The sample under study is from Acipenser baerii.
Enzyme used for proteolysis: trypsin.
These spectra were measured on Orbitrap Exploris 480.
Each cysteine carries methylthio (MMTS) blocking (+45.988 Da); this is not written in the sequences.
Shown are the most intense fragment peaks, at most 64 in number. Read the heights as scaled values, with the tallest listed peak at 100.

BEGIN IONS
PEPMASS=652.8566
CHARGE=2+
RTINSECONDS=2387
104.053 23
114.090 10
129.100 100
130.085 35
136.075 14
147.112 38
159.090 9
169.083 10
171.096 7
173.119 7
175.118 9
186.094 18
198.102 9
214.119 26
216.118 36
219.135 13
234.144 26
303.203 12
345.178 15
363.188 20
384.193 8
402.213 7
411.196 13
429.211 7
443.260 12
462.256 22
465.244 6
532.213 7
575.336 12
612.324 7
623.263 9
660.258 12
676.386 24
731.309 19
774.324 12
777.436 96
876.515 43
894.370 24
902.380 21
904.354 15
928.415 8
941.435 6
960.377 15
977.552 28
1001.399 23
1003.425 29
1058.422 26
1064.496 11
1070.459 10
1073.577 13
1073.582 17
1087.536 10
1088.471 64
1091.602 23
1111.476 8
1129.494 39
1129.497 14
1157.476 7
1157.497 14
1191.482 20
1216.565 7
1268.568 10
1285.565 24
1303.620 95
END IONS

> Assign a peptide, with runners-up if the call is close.
GGVNTVTTLVESK 0.99

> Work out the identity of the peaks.
147.11 → y1
234.14 → y2
363.19 → y3
462.26 → y4
575.34 → y5
676.39 → y6
777.44 → y7
876.52 → y8
977.55 → y9
1091.60 → y10
214.12 → b3
429.21 → b5
130.09 → y1-17
345.18 → y3-18
1073.58 → y10-18
411.20 → b5-18